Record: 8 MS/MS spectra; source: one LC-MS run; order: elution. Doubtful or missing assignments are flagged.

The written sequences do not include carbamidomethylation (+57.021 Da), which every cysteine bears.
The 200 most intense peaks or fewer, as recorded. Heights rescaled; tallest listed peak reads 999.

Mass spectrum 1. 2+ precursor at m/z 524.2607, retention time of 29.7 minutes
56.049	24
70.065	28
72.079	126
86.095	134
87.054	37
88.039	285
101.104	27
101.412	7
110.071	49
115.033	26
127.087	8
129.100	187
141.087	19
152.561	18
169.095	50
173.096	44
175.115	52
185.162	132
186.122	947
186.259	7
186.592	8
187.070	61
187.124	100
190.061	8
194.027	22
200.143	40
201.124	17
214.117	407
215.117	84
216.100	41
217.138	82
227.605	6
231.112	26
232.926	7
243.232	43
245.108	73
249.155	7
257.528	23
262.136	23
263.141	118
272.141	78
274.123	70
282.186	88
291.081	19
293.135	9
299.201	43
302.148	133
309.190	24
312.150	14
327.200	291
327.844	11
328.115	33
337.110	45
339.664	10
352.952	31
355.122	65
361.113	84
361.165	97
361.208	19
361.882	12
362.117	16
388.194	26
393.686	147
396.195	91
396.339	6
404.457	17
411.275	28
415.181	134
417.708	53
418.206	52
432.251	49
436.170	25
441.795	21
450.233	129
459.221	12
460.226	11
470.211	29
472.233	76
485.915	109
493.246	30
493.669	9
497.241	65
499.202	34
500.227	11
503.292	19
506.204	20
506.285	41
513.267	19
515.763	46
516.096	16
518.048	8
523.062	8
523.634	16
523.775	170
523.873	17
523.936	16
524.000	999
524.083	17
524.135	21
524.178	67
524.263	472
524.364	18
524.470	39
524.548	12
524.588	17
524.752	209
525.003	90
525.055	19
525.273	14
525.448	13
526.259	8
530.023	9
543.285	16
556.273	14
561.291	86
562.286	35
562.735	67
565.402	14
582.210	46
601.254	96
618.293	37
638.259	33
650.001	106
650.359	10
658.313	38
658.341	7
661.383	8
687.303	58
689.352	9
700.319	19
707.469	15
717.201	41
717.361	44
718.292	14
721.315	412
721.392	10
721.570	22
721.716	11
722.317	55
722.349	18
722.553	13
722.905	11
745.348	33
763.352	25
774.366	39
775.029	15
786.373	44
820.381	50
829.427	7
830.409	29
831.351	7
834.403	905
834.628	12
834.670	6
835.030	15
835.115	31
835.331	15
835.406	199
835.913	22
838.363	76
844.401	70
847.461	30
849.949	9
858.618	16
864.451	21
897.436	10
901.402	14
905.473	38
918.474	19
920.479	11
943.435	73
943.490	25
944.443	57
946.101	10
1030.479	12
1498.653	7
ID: NVLCEAVDK, very high
Peaks accounted for: a2 at 186.122, y7 at 834.403, precursor²⁺ at 524.263, y6 at 721.315, b2 at 214.117, b3 at 327.200, imm. D at 88.039, imm. L/I at 86.095, int EAVD at 415.181, imm. V at 72.079, y6²⁺ at 361.165, y5 at 561.291, y5-H2O²⁺ at 272.141, y2-NH3 at 245.108, int LC at 274.123, b6 at 687.303, y7²⁺ at 417.708, y7²⁺+i at 418.206, y4 at 432.251, b7 at 786.373, a3 at 299.201, a1 at 87.054, b4-NH3 at 470.211, b3-H2O at 309.190, y2 at 262.136, y3 at 361.208, y5-H2O at 543.285, b8 at 901.402

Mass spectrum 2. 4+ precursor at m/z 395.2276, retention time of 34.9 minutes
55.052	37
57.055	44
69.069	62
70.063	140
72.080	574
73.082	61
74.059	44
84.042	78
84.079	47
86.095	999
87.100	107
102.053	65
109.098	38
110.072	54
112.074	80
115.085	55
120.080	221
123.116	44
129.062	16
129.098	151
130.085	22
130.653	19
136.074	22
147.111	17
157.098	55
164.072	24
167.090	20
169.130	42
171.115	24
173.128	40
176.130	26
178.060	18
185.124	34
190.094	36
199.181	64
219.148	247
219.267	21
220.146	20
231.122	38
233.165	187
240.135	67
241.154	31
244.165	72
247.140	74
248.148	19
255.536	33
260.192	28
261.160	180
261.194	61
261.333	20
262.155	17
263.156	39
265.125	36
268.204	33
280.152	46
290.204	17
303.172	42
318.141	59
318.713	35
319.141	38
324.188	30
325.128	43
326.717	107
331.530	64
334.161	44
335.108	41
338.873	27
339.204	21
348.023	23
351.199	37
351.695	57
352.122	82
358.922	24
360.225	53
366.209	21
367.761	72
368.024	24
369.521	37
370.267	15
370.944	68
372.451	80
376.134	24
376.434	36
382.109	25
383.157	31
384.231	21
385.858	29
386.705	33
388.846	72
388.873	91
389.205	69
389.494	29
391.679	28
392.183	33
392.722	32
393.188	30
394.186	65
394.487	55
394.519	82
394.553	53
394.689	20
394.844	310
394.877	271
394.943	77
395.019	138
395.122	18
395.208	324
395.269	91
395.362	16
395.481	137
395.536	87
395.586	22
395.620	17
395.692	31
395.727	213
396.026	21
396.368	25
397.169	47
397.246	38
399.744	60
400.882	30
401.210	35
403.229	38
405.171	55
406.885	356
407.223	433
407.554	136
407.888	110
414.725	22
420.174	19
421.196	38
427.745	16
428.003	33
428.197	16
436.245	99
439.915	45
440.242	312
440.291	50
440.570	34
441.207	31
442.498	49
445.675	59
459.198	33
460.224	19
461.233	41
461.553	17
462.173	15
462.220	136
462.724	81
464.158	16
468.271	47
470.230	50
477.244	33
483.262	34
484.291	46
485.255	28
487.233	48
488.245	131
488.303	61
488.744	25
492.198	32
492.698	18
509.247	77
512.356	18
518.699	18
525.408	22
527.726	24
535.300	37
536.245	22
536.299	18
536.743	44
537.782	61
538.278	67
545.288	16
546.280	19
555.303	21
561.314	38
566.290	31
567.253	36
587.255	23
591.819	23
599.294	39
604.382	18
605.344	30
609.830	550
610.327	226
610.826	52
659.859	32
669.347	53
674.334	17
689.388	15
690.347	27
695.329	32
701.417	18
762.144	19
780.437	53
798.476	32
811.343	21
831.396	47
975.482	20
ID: IFVPEGHPLKSEPK, low
Peaks accounted for: imm. L/I at 86.095, imm. V at 72.080, y11²⁺ at 609.830, y11³⁺+i at 407.223, y11³⁺ at 406.885, y11²⁺+i at 610.327, imm. F at 120.080, a2 at 233.165, b2 at 261.160, imm. P at 70.063, y11³⁺+2i at 407.554, y11³⁺+3i at 407.888, y2 at 244.165, imm. V+i at 73.082, y7²⁺ at 399.744, imm. H at 110.072, b3 at 360.225, y11²⁺+2i at 610.826, y8²⁺ at 468.271, y12³⁺ at 439.915, y1²⁺ at 74.059, y7 at 798.476, y1-NH3 at 130.085, y6 at 701.417, y1 at 147.111

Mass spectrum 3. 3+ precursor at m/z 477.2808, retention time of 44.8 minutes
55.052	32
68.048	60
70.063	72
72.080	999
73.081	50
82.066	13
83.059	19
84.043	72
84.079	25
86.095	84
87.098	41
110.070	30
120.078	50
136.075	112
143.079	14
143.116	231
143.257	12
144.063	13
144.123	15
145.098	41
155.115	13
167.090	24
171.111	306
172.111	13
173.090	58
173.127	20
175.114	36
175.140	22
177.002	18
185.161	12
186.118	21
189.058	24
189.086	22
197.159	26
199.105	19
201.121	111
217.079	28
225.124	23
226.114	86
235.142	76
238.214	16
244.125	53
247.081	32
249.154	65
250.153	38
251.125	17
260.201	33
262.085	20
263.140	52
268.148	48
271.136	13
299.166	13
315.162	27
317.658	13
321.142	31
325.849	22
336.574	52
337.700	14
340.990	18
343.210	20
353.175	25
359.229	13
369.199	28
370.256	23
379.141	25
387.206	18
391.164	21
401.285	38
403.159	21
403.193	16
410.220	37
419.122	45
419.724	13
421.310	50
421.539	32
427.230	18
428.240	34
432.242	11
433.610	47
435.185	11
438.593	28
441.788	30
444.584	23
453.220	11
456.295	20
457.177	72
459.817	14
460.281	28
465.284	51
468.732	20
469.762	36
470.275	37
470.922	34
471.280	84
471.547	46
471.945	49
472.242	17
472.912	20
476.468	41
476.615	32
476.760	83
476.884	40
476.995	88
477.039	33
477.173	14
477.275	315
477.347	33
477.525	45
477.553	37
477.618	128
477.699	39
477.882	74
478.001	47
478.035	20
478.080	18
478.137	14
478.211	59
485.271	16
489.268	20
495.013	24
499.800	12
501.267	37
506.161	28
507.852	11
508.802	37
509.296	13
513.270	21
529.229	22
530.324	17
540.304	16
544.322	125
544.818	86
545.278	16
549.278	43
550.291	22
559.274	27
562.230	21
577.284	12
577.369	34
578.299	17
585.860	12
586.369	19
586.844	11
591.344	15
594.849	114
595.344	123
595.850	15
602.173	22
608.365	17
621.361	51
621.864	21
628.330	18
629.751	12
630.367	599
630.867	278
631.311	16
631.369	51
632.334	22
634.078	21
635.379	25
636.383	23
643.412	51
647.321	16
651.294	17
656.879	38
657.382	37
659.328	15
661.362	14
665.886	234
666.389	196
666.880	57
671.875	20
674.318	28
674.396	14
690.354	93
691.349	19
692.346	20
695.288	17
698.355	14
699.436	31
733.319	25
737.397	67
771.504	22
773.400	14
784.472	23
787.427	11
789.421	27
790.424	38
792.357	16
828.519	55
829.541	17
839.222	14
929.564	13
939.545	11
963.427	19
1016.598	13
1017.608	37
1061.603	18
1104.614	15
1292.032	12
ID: VAATASTGKLELLR, high
Peaks accounted for: imm. V at 72.080, y12²⁺ at 630.367, b2 at 171.111, y12²⁺+i at 630.867, y13²⁺ at 665.886, a2 at 143.116, y13²⁺+i at 666.389, y10²⁺ at 544.322, y11²⁺ at 594.849, y10²⁺+i at 544.818, imm. L/I at 86.095, precursor-H2O³⁺ at 471.280, imm. E-H2O at 84.043, int AT at 173.090, y7 at 828.519, y12²⁺+2i at 631.369, y12-H2O²⁺ at 621.361, y5 at 643.412, y8²⁺ at 465.284, int AT-CO at 145.098, y3 at 401.285, y13-H2O²⁺ at 656.879, y9²⁺ at 508.802, y13-H2O²⁺+i at 657.382, b6 at 501.267, int AATA at 315.162, imm. K-NH3 at 84.079, y6 at 771.504, int ST at 189.086, y12-H2O²⁺+i at 621.864, y4 at 530.324, b8 at 659.328, y9 at 1016.598, y8 at 929.564, y9-H2O²⁺ at 499.800, b9 at 787.427

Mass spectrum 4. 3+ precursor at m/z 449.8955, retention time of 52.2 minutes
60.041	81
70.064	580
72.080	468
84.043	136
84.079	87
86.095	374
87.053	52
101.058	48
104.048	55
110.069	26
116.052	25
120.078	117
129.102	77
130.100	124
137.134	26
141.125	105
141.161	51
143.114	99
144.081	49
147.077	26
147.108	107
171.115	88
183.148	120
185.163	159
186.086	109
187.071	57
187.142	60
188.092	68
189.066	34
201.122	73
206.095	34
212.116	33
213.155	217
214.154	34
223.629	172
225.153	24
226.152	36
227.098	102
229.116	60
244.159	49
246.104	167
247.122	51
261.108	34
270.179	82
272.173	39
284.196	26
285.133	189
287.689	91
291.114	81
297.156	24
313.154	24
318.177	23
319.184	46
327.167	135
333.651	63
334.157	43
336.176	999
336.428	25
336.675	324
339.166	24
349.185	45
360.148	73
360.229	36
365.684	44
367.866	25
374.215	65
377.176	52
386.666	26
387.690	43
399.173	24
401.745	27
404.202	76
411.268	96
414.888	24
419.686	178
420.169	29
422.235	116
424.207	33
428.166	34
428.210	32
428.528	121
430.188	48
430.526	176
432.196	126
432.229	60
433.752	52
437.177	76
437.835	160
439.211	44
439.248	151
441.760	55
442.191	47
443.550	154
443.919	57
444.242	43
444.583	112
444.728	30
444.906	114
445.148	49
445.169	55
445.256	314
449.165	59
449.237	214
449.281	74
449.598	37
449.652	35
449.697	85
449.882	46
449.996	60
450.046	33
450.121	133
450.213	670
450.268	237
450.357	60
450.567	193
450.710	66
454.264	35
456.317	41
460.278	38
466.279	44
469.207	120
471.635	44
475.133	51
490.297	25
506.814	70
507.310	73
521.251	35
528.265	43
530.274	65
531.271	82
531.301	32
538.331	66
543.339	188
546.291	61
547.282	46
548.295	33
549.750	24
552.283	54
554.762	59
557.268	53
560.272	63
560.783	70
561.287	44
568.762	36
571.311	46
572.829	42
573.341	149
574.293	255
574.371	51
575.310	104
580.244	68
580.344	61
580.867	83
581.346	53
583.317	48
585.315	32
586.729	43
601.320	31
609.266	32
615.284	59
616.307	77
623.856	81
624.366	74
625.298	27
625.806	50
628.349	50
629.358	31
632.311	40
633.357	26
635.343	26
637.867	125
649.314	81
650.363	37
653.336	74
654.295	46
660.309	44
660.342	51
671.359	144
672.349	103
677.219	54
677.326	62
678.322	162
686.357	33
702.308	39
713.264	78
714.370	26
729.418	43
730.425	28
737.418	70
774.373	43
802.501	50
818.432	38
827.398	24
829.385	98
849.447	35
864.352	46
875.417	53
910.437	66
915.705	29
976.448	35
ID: LVEMGFPEAQAR, high
Peaks accounted for: y6²⁺ at 336.176, imm. P at 70.064, imm. V at 72.080, imm. L/I at 86.095, y6²⁺+i at 336.675, y4 at 445.256, y5 at 574.293, a2 at 185.163, y6 at 671.359, imm. E-H2O at 84.043, y6-H2O²⁺ at 327.167, y6-H2O at 653.336, y3 at 374.215, b5 at 530.274, b6 at 677.326, y5-NH3 at 557.268, b7 at 774.373, y7 at 818.432

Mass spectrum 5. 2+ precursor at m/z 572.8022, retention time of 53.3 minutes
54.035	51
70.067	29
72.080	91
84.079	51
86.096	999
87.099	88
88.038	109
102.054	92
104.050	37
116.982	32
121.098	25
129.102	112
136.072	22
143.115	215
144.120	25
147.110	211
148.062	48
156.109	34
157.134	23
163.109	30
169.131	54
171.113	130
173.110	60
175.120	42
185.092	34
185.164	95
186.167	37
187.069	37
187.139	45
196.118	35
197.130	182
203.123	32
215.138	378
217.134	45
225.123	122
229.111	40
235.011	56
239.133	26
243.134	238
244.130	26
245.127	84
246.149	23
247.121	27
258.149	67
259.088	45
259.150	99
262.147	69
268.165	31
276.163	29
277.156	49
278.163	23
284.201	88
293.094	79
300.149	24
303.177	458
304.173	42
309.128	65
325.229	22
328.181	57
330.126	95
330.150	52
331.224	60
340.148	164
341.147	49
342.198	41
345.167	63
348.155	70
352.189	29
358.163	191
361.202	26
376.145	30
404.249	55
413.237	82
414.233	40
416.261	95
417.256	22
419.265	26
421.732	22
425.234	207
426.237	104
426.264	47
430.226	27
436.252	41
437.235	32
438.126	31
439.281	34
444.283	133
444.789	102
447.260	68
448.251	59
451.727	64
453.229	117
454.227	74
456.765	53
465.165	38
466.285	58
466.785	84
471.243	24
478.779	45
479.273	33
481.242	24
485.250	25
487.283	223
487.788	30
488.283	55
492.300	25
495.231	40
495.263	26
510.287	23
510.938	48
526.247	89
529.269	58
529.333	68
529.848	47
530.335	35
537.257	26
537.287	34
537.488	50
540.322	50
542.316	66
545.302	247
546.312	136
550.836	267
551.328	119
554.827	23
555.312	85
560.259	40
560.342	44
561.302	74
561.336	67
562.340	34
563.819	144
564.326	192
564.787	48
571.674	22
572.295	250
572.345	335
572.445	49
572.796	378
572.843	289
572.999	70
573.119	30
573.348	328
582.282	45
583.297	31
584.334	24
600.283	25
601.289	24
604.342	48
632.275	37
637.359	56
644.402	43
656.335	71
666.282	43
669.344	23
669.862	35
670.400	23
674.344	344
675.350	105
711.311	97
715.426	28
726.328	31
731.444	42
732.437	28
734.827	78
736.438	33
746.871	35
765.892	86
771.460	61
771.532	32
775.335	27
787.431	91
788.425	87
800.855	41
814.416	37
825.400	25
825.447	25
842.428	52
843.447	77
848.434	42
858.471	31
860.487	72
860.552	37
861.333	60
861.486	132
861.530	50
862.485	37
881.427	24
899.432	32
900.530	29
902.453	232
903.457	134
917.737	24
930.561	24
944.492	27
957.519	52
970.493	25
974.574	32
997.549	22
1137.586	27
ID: EIDLEELGAR, high
Peaks accounted for: imm. L/I at 86.096, y3 at 303.177, precursor²⁺ at 572.796, a2 at 215.138, y6 at 674.344, a5 at 572.295, y5 at 545.302, b2 at 243.134, y8 at 902.453, b3 at 358.163, b3-H2O at 340.148, y8+i at 903.457, b2-H2O at 225.123, b4-H2O at 453.229, imm. D at 88.038, y6+i at 675.350, b6-H2O at 711.311, y4 at 416.261, a1 at 102.054, y7 at 787.431, imm. L/I+i at 87.099, y6-H2O at 656.335, y8²⁺ at 451.727, b5-H2O at 582.282, y1 at 175.120, b8 at 899.432, b5 at 600.283, b4 at 471.243, b8-H2O at 881.427

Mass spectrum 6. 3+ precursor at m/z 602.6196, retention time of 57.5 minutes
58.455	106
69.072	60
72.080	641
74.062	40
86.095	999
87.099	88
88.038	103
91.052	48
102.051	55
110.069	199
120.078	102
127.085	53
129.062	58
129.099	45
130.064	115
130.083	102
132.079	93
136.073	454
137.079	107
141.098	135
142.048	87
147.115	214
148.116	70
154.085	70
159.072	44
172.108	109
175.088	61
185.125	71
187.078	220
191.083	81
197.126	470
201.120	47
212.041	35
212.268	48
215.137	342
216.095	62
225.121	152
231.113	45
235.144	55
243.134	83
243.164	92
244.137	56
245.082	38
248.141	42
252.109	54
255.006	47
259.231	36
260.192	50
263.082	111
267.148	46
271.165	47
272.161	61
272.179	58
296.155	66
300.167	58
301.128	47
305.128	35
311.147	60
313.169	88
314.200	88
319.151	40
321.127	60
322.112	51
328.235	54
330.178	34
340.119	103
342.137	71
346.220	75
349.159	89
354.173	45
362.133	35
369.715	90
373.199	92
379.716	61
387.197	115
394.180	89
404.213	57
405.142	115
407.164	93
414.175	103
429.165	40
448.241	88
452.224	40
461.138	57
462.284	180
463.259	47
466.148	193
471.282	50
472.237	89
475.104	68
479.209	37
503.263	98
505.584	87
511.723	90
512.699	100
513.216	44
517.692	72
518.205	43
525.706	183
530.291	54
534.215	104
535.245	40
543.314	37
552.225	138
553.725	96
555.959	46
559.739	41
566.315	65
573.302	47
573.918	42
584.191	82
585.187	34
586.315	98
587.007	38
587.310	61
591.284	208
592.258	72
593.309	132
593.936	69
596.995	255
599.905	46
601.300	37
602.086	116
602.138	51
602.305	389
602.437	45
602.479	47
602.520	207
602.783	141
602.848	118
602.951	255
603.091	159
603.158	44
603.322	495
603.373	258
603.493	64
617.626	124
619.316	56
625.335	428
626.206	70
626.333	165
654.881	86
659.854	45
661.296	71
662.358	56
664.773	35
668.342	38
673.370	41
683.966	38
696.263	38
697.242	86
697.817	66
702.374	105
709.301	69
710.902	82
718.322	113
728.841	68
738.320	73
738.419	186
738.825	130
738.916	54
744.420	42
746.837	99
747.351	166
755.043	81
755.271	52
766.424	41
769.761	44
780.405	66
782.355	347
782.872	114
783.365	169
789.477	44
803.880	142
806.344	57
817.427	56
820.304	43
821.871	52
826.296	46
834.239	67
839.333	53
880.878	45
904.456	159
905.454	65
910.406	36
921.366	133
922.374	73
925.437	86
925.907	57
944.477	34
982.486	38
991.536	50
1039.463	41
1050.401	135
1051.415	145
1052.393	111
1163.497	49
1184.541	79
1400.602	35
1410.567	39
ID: EIAGNHSDDEIYAMLK, very high
Peaks accounted for: imm. L/I at 86.095, imm. Y at 136.073, y5 at 625.335, y14²⁺ at 782.355, a2 at 215.137, y1 at 147.115, imm. H at 110.069, y6 at 738.419, b10-H2O²⁺ at 525.706, y4 at 462.284, y5+i at 626.333, b2-H2O at 225.121, b10-NH3 at 1051.415, b10-H2O at 1050.401, b9-H2O at 921.366, y13-NH3²⁺+i at 738.825, y12²⁺ at 718.322, imm. D at 88.038, y13²⁺ at 746.837, y6²⁺ at 369.715, y5²⁺ at 313.169, imm. L/I+i at 87.099, b2 at 243.134, y10 at 1184.541, b9-H2O+i at 922.374, y13-NH3²⁺ at 738.320, y11²⁺ at 661.296, b3-H2O at 296.155, b8-H2O at 806.344, y2 at 260.192, b11-H2O at 1163.497, y8 at 982.486

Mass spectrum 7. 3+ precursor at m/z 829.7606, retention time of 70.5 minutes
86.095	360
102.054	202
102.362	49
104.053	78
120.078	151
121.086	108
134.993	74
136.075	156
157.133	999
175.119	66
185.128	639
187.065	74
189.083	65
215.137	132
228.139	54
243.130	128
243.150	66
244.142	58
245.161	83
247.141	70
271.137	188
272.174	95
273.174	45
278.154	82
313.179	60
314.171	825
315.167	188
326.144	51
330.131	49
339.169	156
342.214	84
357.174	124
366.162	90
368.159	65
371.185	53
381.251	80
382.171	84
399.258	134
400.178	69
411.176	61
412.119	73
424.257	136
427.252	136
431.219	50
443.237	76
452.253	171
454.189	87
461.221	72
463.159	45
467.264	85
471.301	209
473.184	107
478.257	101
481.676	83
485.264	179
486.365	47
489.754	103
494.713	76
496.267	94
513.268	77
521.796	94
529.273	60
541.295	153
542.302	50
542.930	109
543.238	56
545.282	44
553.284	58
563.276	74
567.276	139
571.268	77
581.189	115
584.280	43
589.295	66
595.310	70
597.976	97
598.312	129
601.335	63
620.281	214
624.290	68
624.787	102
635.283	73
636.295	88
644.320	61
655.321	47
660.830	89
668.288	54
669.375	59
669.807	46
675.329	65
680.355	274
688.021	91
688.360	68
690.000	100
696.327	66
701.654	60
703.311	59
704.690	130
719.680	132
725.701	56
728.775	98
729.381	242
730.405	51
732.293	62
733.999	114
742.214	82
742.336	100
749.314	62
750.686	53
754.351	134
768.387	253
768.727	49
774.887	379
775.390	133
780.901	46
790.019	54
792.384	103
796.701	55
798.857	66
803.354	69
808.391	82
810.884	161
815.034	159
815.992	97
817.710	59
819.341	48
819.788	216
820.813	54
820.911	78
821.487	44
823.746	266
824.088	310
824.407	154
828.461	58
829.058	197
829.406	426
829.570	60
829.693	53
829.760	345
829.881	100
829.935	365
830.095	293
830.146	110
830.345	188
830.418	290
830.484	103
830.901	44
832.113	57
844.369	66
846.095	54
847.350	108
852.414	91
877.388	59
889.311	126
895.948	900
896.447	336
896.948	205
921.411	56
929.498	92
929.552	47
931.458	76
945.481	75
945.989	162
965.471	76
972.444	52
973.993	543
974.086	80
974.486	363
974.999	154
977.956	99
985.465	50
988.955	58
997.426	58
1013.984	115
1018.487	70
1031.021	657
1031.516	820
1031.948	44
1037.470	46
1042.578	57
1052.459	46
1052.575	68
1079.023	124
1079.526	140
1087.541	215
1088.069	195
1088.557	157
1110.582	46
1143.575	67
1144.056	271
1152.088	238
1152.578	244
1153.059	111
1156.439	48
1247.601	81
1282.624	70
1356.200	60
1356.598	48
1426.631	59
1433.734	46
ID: ALELNGVELDNNYLTVEEAKPR, very high
Peaks accounted for: a2 at 157.133, y15²⁺ at 895.948, b3 at 314.171, y18²⁺+i at 1031.516, y18²⁺ at 1031.021, b2 at 185.128, y17²⁺ at 973.993, y13²⁺ at 774.887, imm. L/I at 86.095, precursor³⁺ at 829.760, y15²⁺+i at 896.447, precursor³⁺+i at 830.095, b7-NH3 at 680.355, precursor-H2O³⁺ at 823.746, y20³⁺ at 768.387, y6 at 729.381, y20²⁺ at 1152.088, y19²⁺ at 1087.541, y4 at 471.301, y15²⁺+2i at 896.948, imm. E at 102.054, y16²⁺+i at 945.989, imm. Y at 136.075, b5 at 541.295, y19-NH3²⁺+i at 1079.526, b4 at 427.252, a4 at 399.258, y13²⁺+i at 775.390, int LT at 215.137, b6 at 598.312, y19-NH3²⁺ at 1079.023, int ELN at 357.174, y2 at 272.174, y9²⁺ at 521.796, y8 at 929.498, y17-NH3²⁺ at 965.471, y16²⁺ at 945.481, b12 at 1282.624, int NGVE at 400.178, y20-NH3²⁺ at 1143.575, y1 at 175.119, y9 at 1042.578, b5+i at 542.302, y20³⁺+i at 768.727, int EEA at 330.131, y12 at 1433.734

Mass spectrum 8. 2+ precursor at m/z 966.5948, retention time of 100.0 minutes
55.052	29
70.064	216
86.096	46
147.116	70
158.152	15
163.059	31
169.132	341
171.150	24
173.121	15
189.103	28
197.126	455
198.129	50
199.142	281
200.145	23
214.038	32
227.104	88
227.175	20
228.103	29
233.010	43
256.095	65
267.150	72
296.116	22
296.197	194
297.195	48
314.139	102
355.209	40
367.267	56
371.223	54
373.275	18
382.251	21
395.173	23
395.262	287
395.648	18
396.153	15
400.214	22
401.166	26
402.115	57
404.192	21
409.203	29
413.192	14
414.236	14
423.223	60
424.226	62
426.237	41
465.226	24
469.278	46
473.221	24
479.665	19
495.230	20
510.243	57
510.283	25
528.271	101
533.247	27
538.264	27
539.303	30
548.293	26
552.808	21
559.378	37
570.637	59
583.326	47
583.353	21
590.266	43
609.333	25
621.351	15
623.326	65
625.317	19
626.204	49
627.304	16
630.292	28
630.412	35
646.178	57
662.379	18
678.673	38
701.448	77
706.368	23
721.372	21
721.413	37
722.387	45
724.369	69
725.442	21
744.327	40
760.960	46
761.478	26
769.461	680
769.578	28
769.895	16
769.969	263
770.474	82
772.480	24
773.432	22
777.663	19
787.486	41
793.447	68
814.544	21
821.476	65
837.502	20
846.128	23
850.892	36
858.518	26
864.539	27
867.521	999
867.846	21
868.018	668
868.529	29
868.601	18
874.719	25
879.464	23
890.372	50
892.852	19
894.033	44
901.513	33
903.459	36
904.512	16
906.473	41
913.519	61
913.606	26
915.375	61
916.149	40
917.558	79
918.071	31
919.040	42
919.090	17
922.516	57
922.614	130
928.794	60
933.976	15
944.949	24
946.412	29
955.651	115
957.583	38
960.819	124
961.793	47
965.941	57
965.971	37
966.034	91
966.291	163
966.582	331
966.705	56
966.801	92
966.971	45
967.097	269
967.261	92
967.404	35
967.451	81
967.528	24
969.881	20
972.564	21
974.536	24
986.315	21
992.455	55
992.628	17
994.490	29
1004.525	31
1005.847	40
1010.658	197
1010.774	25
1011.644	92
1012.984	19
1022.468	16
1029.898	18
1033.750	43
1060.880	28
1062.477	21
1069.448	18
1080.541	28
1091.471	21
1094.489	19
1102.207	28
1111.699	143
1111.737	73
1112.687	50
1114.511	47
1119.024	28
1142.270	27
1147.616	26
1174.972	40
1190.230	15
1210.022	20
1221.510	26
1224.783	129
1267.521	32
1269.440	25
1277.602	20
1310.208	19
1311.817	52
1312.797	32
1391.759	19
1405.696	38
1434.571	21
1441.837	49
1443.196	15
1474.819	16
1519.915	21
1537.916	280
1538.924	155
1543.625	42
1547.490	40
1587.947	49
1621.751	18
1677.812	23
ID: VVPVPESITPVIAASVILK, very high
Peaks accounted for: y17²⁺ at 867.521, y15²⁺ at 769.461, y17²⁺+i at 868.018, int VP at 197.126, int VP-CO at 169.132, precursor²⁺ at 966.582, b4 at 395.262, b2 at 199.142, y15 at 1537.916, y15²⁺+i at 769.969, imm. P at 70.064, y10 at 1010.658, b3 at 296.197, y15+i at 1538.924, y11 at 1111.699, y12 at 1224.783, y15²⁺+2i at 770.474, y7 at 701.448, b8 at 821.476, int PVPE at 423.223, b9 at 922.516, a4 at 367.267, y13 at 1311.817, int VP+i at 198.129, y15-NH3²⁺ at 760.960, imm. L/I at 86.096, precursor-H2O²⁺ at 957.583, y5 at 559.378, y6 at 630.412, y9 at 913.606, y17-H2O²⁺ at 858.518, a2 at 171.150, b2+i at 200.145, y8 at 814.544, y15-H2O at 1519.915, int IL at 227.175, int PESITP at 625.317, y3 at 373.275, y10-H2O at 992.628, b9-H2O at 904.512, b6 at 621.351

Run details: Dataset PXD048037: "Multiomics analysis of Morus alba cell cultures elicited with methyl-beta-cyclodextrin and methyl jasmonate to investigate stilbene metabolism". Sample from Morus alba. Recorded for this sample: material: suspension culture cells; extract: total protein, phenol extraction, tryptic digest. The digesting enzyme was trypsin. Tandem mass spectra were obtained on 6550 iFunnel Q-TOF LC/MS by means of CID fragmentation.